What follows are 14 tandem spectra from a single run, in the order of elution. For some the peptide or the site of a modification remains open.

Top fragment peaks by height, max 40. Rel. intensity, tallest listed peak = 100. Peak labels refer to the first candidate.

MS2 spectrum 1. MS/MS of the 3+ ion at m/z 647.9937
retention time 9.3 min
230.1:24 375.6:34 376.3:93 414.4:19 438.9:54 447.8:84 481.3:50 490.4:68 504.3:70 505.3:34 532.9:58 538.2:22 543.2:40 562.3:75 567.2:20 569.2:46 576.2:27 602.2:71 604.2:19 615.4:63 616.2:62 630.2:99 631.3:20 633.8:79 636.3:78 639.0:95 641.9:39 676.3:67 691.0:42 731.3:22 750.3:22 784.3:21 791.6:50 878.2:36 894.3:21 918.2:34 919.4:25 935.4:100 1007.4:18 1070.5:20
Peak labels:
935.4 y7
376.3 y1
447.8 b7++
633.8 b11++
562.3 y3
504.3 b8++
676.3 y4
532.9 b9++
791.6 y5
481.3 b2
691.0 b12++
878.2 y6
375.6 b5++
576.2 b10++
731.3 y13++
538.2 b3
750.3 b5
784.3 b14++
894.3 b7
567.2 b10-H2O++
1007.4 b8
Hits: {"(tmt)-NHGPDSGIGSDNGEK(tmt)": "confident, 99%"}
Cleavages seen: 10 of 14
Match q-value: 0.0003
Protein match: Leucine-rich repeat and calponin homology domain-containing protein 2 (LRCH2, Q5VUJ6)

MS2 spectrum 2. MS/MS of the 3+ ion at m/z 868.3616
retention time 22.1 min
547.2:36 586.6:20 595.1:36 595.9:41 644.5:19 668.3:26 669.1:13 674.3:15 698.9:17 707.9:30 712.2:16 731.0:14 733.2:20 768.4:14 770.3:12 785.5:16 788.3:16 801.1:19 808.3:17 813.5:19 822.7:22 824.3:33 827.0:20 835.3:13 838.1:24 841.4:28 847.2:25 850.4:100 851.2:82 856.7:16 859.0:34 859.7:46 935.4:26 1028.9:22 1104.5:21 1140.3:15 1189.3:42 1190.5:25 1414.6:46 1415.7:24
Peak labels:
1414.6 b11
1189.3 y11
547.2 y6
595.1 y11++
707.9 b11++
1190.5 y11 M+1
847.2 y8
1415.7 b11 M+1
1028.9 b16++
1104.5 b9
733.2 y7
698.9 b11-H2O++
788.3 b5
770.3 b5-H2O
Hits: {"(tmt)-EDQEGSGGDYM(ox)PMNNWGSGNGR": "fairly confident, 90%"}
Cleavages seen: 6 of 21
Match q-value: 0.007
Protein match: Insulin receptor substrate 4 (IRS4, O14654)

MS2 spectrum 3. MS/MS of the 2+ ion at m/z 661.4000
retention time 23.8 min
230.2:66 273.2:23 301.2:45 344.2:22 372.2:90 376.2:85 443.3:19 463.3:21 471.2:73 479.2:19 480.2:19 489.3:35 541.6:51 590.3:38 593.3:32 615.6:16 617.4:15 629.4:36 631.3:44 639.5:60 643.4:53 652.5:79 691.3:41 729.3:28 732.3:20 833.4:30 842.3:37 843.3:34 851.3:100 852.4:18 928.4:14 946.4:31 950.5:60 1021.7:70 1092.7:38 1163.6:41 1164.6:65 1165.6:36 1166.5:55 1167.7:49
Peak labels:
851.3 y5
372.2 b2
376.2 y1
652.5 parent-H2O++
471.2 b3
1021.7 y7
950.5 y6
301.2 b1
631.3 b4
691.3 y4
590.3 y3
489.3 y2
946.4 b7
833.4 b6
273.2 a1
344.2 a2
732.3 b5
443.3 a3
852.4 y5 M+1
928.4 b7-H2O
Hits: {"(tmt)-AAVC(cam)TTLK(tmt)": "confident, 99%"}
Cleavages seen: 7 of 7
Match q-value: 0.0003
Protein match: Phospholipid-transporting ATPase IG (ATP11C, Q8NB49)

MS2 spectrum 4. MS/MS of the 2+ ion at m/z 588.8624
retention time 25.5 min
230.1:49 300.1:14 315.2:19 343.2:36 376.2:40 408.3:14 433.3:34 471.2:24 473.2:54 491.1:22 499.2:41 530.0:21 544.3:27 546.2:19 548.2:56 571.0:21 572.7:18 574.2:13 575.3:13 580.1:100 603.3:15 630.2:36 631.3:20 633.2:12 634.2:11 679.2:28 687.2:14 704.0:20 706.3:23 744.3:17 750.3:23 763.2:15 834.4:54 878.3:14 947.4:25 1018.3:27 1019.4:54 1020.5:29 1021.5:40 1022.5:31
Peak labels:
580.1 parent-H2O++
834.4 y6
376.2 y1
343.2 b1
433.3 y2
631.3 b4
315.2 a1
546.2 a3
744.3 b5
603.3 y4
574.2 b3
Hits: {"(tmt)-IAC(cam)GLGK(tmt)": "confident, 99%"}
Cleavages seen: 5 of 6
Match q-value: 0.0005
Protein match: JNK1/MAPK8-associated membrane protein (JKAMP, Q9P055)

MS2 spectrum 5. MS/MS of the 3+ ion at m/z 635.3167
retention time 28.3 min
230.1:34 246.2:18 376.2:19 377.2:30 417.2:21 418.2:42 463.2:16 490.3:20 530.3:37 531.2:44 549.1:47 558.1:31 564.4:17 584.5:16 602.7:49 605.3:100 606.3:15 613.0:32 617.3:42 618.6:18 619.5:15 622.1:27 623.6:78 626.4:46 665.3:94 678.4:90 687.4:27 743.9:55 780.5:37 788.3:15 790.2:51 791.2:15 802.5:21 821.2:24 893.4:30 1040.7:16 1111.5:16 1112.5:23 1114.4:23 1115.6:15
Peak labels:
678.4 b11-H2O++
743.9 b12++
790.2 b5
531.2 y5
418.2 y4
780.5 y15++
558.1 y11++
687.4 b11++
1114.4 y11
246.2 y2
584.5 y12-H2O++
791.2 b5 M+1
1115.6 y11 M+1
788.3 y8
Hits: {"(tmt)-DC(cam)VDAPTQGTVLGDAR": "fairly confident, 90%"}
Cleavages seen: 6 of 15
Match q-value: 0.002
Protein match: Large neutral amino acids transporter small subunit 3 (SLC43A1, O75387)

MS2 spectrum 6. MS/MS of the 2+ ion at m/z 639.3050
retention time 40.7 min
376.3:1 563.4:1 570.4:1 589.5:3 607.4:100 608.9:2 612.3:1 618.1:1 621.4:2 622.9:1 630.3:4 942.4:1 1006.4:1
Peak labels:
630.3 parent-H2O++
1006.4 b6
Hits: {"(tmt)-GYMMM(ox)FPR": "doubtful, 25%", "(tmt)-GYMM(ox)MFPR": "doubtful, 20%", "(tmt)-GYM(ox)MMFPR": "doubtful, 15%", "other": "tentative, 40%"}

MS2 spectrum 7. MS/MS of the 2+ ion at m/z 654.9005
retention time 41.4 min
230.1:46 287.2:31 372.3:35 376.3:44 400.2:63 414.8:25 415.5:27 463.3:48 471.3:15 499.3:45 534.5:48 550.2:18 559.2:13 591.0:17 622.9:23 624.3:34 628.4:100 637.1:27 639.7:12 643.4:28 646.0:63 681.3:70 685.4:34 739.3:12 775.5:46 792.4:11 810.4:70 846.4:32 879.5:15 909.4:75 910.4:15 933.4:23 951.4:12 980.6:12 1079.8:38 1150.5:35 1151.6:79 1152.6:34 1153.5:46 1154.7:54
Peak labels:
628.4 b4
909.4 y6
681.3 y4
810.4 y5
400.2 b2
646.0 parent-H2O++
463.3 y2
534.5 y3
775.5 b5
499.3 b3
376.3 y1
372.3 a2
846.4 b6
287.2 b1
933.4 b7
910.4 y6 M+1
471.3 a3
792.4 y5-H2O
Hits: {"(tmt)-GIVEFASK(tmt)": "fairly confident, 90%"}
Cleavages seen: 7 of 7

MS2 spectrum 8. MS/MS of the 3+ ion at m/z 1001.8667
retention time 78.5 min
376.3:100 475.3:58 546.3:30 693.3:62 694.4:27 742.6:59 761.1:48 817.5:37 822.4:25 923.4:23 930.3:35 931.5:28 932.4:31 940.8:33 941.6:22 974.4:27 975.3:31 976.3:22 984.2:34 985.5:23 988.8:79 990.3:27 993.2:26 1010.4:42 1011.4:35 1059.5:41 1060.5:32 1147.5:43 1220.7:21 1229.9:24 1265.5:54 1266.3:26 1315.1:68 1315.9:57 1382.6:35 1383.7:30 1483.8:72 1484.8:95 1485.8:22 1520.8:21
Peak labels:
376.3 y1
1483.8 b11
1315.1 b22++
693.3 y4
742.6 b11++
475.3 y2
1265.5 b21++
761.1 y12++
1010.4 y7
1059.5 b8
817.5 b6
930.3 b7
1382.6 b10
940.8 b15++
1060.5 b8 M+1
546.3 y3
1383.7 b10 M+1
694.4 y4 M+1
822.4 y5
1229.9 b20++
923.4 y6
1520.8 y12
1220.7 b20-H2O++
Hits: {"(tmt)-SVSNSILEC(cam)YTPAQTISTEFAVK(tmt)": "confident, 99%"}
Cleavages seen: 13 of 22
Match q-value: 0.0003
Protein match: Hepatocyte growth factor receptor (MET, P08581)

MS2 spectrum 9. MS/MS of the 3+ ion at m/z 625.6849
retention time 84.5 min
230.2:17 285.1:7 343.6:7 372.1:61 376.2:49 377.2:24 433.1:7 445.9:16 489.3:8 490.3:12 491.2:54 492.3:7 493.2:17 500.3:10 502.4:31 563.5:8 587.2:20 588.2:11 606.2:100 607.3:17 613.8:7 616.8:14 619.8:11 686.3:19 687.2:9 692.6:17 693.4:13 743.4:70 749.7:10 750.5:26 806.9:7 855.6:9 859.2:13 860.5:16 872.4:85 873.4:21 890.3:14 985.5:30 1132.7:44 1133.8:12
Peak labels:
606.2 y3
872.4 b6
743.4 y4
372.1 y4++
491.2 y2
376.2 y1
1132.7 b8
502.4 y6++
985.5 b7
873.4 b6 M+1
587.2 b3
686.3 b4
607.3 y3 M+1
493.2 b7++ or y6-H2O++
445.9 y5++
890.3 y5
1133.8 b8 M+1
619.8 parent-H2O+++
588.2 b3 M+1
500.3 y11+++
687.2 b4 M+1
492.3 y2 M+1
343.6 b4++
Hits: {"(tmt)-FPLVADLFHDDK(tmt)": "confident, 98%"}
Cleavages seen: 9 of 11
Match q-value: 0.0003
Protein match: Unconventional myosin-Vb (MYO5B, Q9ULV0)

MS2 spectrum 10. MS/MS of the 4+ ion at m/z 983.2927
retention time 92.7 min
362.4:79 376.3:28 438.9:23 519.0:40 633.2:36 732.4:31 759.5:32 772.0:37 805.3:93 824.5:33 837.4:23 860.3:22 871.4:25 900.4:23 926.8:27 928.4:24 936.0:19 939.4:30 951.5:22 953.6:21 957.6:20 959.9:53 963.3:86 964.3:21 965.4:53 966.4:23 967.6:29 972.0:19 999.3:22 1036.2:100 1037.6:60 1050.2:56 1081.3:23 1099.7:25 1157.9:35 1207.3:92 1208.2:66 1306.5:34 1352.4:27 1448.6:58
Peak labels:
1036.2 y7 or b27+++
805.3 b20+++
1207.3 b20++
1037.6 b16++
519.0 y7++
1157.9 b19++
1306.5 b22++
824.5 y5
759.5 y12++
939.4 y6
376.3 y1
871.4 b22+++
Hits: {"(tmt)-VRPLLTFLPLNAQENHGLAVPTPSVPDDFADK(tmt)": "fairly confident, 90%"}
Cleavages seen: 8 of 31
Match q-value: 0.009
Protein match: Uncharacterized protein C6orf132 (C6orf132, Q5T0Z8)

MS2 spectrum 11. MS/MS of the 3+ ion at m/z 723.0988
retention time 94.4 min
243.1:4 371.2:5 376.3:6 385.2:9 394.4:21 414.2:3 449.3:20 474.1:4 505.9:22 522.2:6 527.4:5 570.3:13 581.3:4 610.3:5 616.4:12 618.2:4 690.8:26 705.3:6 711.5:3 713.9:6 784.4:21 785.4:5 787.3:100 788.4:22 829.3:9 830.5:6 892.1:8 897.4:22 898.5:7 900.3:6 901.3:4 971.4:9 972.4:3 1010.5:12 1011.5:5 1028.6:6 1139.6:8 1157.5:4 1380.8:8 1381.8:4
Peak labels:
787.3 y7
690.8 b10++
505.9 b7++ or y9-H2O++
788.4 y7 M+1
897.4 b6
394.4 y7++
784.4 b5
449.3 b6++
570.3 b8++ or y10-H2O++
1010.5 b7
385.2 y3
892.1 b14++
1139.6 b8
1380.8 b10
898.5 b6 M+1
522.2 y4
900.3 y8
1028.6 y9
785.4 b5 M+1
527.4 b3
901.3 y8 M+1
1157.5 y10
1381.8 b10 M+1
414.2 b2
Hits: {"(tmt)-LALEQLLEQLPPAHPLR": "confident, 99%"}
Cleavages seen: 10 of 16
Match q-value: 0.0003
Protein match: Serine/threonine-protein kinase N3 (PKN3, Q6P5Z2)

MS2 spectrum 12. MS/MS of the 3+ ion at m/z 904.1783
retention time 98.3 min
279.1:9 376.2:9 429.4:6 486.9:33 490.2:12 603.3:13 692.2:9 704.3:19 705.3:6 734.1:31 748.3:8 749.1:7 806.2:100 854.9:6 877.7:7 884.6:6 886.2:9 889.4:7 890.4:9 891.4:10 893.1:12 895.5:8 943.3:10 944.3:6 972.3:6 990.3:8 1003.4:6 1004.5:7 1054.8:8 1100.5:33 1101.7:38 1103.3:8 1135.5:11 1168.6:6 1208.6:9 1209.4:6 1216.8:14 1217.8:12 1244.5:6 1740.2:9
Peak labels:
806.2 b13++
486.9 b7++
1100.5 y7
704.3 y4
603.3 y3
490.2 y2
692.2 b11++
890.4 y5
376.2 y1
1054.8 b17++
748.3 b12++
1003.4 y6
429.4 b6++
705.3 y4 M+1
854.9 b14++
972.3 b7
1168.6 b19++
Hits: {"(tmt)-ATRPSDDPLSLLDPLWTLNK(tmt)": "confident, 99%"}
Cleavages seen: 11 of 19
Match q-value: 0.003
Protein match: Tyrosine-protein phosphatase non-receptor type 23 (PTPN23, Q9H3S7)

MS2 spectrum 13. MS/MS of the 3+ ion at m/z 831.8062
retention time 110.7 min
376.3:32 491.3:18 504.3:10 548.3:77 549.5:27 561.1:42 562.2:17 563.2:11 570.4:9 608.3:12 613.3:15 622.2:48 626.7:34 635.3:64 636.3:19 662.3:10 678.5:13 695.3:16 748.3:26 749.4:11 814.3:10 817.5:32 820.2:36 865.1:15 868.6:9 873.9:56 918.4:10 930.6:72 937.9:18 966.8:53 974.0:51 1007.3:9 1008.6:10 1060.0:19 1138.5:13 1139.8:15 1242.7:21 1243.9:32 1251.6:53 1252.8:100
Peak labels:
548.3 y3
635.3 y4
873.9 b14++
1251.6 b9
974.0 b16++
622.2 y10++
626.7 b9++
376.3 y1
748.3 y5
1242.7 y10
1060.0 b18++
636.3 y4 M+1
491.3 y2
613.3 y10-NH3++ or y10-H2O++
678.5 y11++
1138.5 b8
749.4 y5 M+1
918.4 y7
662.3 b4
Hits: {"(tmt)-FDGIFESLLPINGLLSGDK(tmt)": "confident, 99%"}
Cleavages seen: 9 of 18
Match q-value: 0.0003
Protein match: Epidermal growth factor receptor substrate 15-like 1 (EPS15L1, Q9UBC2)

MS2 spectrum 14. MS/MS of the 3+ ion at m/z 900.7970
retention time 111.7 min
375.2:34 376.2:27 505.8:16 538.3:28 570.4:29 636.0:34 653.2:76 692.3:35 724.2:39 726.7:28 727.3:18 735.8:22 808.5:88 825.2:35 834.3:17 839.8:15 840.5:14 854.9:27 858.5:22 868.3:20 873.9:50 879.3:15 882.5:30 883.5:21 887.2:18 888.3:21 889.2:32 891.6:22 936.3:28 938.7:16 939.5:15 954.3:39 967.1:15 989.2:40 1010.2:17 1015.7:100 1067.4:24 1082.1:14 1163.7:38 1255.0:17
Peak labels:
1015.7 b17-H2O++
808.5 b13-H2O++
653.2 y5
873.9 b14++
989.2 b16++
724.2 y6
954.3 y8
1163.7 b19++
825.2 y7
692.3 b11++
375.2 y3
570.4 b9++
538.3 y4
936.3 y8-H2O
1067.4 y9
735.8 b12++
727.3 b5
505.8 b8++
938.7 b15++
1082.1 b18++
Hits: {"(tmt)-SNAPQIVAEMLSYLETADYSIR": "confident, 99%"}
Cleavages seen: 12 of 21
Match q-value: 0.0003
Protein match: AP-2 complex subunit alpha-2 (AP2A2, O94973)

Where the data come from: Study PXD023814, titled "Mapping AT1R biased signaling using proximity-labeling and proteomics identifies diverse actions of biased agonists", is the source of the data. Species of origin: Homo sapiens. The study maps proteins near the angiotensin II type 1 receptor (AT1R) after stimulation with six ligands of different bias (full agonist, partial agonist, G protein-biased and beta-arrestin-biased agonists) at 90 s, 10 min and 60 min, using APEX peroxidase proximity labeling in receptor-overexpressing cells. Biotinylated proteins were enriched and quantified by multiplexed TMT proteomics, with four independent experiments per time point. Doxycycline-induced AT1R-APEX cells, biotin-phenol/H2O2 labeling, TCA precipitation, streptavidin enrichment, LysC/trypsin on-bead digestion, SL-TMT labeling and pooling, Sep-Pak C18; Orbitrap Fusion / Fusion Lumos LC-MS/MS. Experimental condition: material: cells (streptavidin-enriched proximity-labeled proteins); genotype: doxycycline-inducible AT1R-APEX overexpression; extract: biotin-streptavidin enrichment; method: TMT multiplexed labeling, Orbitrap. Enzyme: trypsin. Fragmented by CID. Fragment m/z values are accurate only to about 0.5.